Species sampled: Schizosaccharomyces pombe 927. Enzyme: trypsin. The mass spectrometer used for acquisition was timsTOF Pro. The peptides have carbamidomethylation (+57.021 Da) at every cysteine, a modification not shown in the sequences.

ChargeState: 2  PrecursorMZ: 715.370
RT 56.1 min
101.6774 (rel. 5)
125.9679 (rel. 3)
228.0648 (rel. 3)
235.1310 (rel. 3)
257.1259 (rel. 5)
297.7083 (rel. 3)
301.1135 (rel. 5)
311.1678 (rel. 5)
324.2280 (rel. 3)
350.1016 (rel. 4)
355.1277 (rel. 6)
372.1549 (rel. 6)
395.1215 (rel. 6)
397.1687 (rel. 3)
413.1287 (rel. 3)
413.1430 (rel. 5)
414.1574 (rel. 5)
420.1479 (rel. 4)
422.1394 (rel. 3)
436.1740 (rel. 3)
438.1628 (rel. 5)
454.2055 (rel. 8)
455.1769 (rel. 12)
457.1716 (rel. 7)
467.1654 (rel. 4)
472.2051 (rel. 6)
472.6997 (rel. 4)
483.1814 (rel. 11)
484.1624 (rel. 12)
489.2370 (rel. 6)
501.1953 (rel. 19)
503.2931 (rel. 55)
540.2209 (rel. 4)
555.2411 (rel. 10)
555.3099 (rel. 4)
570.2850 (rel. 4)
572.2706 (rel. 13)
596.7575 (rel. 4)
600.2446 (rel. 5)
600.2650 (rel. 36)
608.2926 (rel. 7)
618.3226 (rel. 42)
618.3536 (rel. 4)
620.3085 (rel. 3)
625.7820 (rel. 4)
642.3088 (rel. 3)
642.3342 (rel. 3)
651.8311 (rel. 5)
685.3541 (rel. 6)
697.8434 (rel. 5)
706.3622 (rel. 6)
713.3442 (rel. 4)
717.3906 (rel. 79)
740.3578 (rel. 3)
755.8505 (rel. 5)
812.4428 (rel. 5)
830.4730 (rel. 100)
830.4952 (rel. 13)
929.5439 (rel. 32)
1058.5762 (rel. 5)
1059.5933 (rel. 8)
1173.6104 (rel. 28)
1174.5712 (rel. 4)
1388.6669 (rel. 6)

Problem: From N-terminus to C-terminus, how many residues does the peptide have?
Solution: Number of residues: 14.

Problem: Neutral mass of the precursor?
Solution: A neutral mass of 1428.725 Da follows from (m/z − 1.00728) × 2.

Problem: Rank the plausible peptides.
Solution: AGQDEVIVDGVATR
Conf.: 99%

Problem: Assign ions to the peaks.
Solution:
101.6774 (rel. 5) [?]
125.9679 (rel. 3) [?]
228.0648 (rel. 3) [?]
235.1310 (rel. 3) [?]
257.1259 (rel. 5) [b3]
297.7083 (rel. 3) [?]
301.1135 (rel. 5) [internal-GQD]
311.1678 (rel. 5) [?]
324.2280 (rel. 3) [?]
350.1016 (rel. 4) [?]
355.1277 (rel. 6) [b4-NH3]
372.1549 (rel. 6) [b4]
395.1215 (rel. 6) [?]
397.1687 (rel. 3) [?]
413.1287 (rel. 3) [?]
413.1430 (rel. 5) [?]
414.1574 (rel. 5) [?]
420.1479 (rel. 4) [?]
422.1394 (rel. 3) [?]
436.1740 (rel. 3) [?]
438.1628 (rel. 5) [?]
454.2055 (rel. 8) [?]
455.1769 (rel. 12) [?]
457.1716 (rel. 7) [?]
467.1654 (rel. 4) [?]
472.2051 (rel. 6) [internal-QDEV]
472.6997 (rel. 4) [?]
483.1814 (rel. 11) [b5-H2O]
484.1624 (rel. 12) [b5-NH3]
489.2370 (rel. 6) [?]
501.1953 (rel. 19) [b5]
503.2931 (rel. 55) [y5]
540.2209 (rel. 4) [?]
555.2411 (rel. 10) [?]
555.3099 (rel. 4) [?]
570.2850 (rel. 4) [?]
572.2706 (rel. 13) [a6]
596.7575 (rel. 4) [?]
600.2446 (rel. 5) [?]
600.2650 (rel. 36) [b6]
608.2926 (rel. 7) [?]
618.3226 (rel. 42) [y6]
618.3536 (rel. 4) [?]
620.3085 (rel. 3) [?]
625.7820 (rel. 4) [?]
642.3088 (rel. 3) [?]
642.3342 (rel. 3) [y12-H2O²⁺]
651.8311 (rel. 5) [?]
685.3541 (rel. 6) [a7]
697.8434 (rel. 5) [?]
706.3622 (rel. 6) [prec-H2O²⁺]
713.3442 (rel. 4) [b7]
717.3906 (rel. 79) [y7]
740.3578 (rel. 3) [?]
755.8505 (rel. 5) [?]
812.4428 (rel. 5) [?]
830.4730 (rel. 100) [y8]
830.4952 (rel. 13) [?]
929.5439 (rel. 32) [y9]
1058.5762 (rel. 5) [y10]
1059.5933 (rel. 8) [?]
1173.6104 (rel. 28) [y11]
1174.5712 (rel. 4) [?]
1388.6669 (rel. 6) [?]

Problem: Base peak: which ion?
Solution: The identity of the m/z 830.4730 peak is y8: the last 8 residues (IVDGVATR), charge 1+.

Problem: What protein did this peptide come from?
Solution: Eukaryotic translation initiation factor 3 subunit C (nip1, O14164), residues 300 to 313.

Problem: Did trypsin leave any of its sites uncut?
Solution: It has none.

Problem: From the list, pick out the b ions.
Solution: b3, b4, b5, b6 and b7.